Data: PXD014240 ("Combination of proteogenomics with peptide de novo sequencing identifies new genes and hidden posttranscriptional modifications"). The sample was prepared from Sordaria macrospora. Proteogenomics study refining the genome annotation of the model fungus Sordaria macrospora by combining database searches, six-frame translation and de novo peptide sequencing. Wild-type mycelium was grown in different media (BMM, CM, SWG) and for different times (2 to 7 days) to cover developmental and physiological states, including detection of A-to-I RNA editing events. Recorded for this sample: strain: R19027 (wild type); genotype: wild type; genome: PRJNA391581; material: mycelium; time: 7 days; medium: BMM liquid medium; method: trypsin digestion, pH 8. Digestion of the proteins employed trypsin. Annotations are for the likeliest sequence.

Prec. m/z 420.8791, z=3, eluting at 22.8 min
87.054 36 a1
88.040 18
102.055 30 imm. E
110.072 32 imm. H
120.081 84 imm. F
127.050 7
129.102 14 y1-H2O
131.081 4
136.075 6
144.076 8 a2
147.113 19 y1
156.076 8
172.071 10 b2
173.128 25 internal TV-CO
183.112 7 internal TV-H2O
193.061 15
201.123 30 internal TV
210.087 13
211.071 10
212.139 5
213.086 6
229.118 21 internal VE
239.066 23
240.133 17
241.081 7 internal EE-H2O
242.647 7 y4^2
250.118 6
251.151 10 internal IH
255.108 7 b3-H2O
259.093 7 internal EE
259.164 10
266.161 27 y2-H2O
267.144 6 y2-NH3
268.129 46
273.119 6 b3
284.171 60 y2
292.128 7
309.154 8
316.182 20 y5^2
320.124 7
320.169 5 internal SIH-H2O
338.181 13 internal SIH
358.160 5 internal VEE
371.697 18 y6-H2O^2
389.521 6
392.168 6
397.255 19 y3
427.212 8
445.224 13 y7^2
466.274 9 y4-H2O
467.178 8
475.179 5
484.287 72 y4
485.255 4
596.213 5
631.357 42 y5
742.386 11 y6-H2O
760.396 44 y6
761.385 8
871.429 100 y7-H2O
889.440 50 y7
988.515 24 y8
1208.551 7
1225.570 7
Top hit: NGTVEEFSIHK, 0.99
Modifications: none
Monoisotopic mass: 1259.6146 Da
Mass error: +0.7 ppm
Explained intensity: 76%
Bond coverage: 9 of 10
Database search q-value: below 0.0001
Source protein: Transcription factor spt8 beta-propeller domain-containing protein (SMACR_00178, A0A8S9A6I4)
Residues: 579-589
Observed mass: 1259.615 Da